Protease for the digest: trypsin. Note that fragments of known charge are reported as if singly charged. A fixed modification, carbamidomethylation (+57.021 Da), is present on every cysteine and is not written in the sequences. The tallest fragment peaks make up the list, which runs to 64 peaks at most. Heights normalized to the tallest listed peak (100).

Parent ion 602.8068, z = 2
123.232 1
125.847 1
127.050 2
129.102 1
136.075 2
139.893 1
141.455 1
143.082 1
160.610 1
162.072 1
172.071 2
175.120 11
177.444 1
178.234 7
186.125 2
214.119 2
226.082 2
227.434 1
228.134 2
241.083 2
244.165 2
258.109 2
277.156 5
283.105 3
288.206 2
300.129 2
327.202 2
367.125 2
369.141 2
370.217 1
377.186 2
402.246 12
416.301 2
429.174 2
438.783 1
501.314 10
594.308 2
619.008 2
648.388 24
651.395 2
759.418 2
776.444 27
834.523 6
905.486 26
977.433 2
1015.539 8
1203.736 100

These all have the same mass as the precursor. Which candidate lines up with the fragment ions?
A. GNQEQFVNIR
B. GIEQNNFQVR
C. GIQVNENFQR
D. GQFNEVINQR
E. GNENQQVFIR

(A)

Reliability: 99%
Assigned peaks: 776.444 y6; 905.486 y7; 648.388 y5; 402.246 y3; 175.120 y1; 501.314 y4; 1015.539 y8-18; 283.105 b3-17; 228.134 int(NI); 327.202 int(VNI); 258.109 int(QE); 172.071 b2; 300.129 b3; 288.206 y2; 429.174 b4; 759.418 y6-17; 214.119 int(VN); 186.125 int(VN-28)